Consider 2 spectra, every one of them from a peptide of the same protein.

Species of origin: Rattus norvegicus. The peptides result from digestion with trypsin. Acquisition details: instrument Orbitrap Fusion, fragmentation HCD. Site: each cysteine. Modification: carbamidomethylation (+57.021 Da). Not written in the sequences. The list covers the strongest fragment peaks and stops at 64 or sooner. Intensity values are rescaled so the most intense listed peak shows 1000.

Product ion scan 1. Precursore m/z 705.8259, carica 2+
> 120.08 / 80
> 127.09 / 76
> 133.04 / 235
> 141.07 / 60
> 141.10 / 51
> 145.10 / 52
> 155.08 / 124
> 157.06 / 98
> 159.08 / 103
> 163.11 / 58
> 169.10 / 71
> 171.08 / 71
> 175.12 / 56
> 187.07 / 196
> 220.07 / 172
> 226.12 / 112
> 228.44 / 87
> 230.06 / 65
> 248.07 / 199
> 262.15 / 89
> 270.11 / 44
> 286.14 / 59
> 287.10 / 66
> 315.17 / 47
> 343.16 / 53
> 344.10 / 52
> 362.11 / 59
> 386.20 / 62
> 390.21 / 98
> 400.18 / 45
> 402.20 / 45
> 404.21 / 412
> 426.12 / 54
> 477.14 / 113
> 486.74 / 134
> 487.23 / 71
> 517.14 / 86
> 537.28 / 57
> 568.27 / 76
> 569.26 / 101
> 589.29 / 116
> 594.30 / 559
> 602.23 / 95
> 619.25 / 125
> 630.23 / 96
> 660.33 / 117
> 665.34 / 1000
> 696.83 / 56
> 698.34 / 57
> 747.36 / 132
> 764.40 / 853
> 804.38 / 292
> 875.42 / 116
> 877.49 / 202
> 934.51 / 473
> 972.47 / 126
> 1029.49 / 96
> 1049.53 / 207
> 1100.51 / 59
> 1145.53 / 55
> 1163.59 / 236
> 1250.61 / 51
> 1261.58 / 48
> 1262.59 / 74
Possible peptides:
1. CSNN(+0.98)GLVAGFQSR: very high, 99%
Marked peaks: 120.08 is F immonium | 133.04 is a1 | 175.12 is y1 | 220.07 is a2 | 230.06 is b2-H2O | 248.07 is b2 | 262.15 is y2 | 286.14 is internal N(+0.98)GL | 287.10 is internal NN(+0.98)G | 344.10 is b3-H2O | 362.11 is b3 | 390.21 is y3 | 477.14 is b4 | 517.14 is b5-NH3 | 537.28 is y4 | 594.30 is y5 | 630.23 is b6-NH3 | 665.34 is y6 | 696.83 is parent-H2O^2 | 764.40 is y7 | 877.49 is y8 | 934.51 is y9 | 1049.53 is y10 | 1163.59 is y11 | 1250.61 is y12

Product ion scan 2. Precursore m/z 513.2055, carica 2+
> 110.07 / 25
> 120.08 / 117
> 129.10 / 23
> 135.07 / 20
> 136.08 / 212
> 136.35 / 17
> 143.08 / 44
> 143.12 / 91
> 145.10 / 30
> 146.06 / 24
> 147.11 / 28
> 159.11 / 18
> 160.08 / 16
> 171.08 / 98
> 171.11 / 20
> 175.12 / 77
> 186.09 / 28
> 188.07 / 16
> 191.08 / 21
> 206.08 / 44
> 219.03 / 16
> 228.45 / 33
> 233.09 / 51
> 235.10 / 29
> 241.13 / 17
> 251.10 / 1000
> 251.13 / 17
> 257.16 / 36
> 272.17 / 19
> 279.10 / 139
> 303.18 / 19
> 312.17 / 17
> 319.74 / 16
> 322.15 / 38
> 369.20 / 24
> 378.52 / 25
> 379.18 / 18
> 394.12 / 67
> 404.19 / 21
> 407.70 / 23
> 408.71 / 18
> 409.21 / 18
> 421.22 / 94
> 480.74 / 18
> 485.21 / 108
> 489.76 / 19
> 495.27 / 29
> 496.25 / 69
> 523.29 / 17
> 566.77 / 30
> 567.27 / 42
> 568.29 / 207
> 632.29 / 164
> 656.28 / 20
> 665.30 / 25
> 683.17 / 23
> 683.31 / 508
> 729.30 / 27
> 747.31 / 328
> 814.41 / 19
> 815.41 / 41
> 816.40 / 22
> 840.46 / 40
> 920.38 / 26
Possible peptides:
1. DYDFYM(+15.99)R: very high, 98%
Marked peaks: 120.08 is F immonium | 136.08 is Y immonium | 175.12 is y1 | 251.10 is a2 | 279.10 is b2 | 322.15 is y2 | 394.12 is b3 | 421.22 is y3-CH4SO | 485.21 is y3 | 568.29 is y4-CH4SO | 632.29 is y4 | 683.31 is y5-CH4SO | 729.30 is y5-H2O | 747.31 is y5

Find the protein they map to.
Dermatopontin (Predicted), isoform CRA_a (Dpt, A0A096MJF1).

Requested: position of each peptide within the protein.
CSNNGLVAGFQSR (107-119), DYDFYMR (164-170).

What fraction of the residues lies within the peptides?
A total of 20 of 202 residues (10%).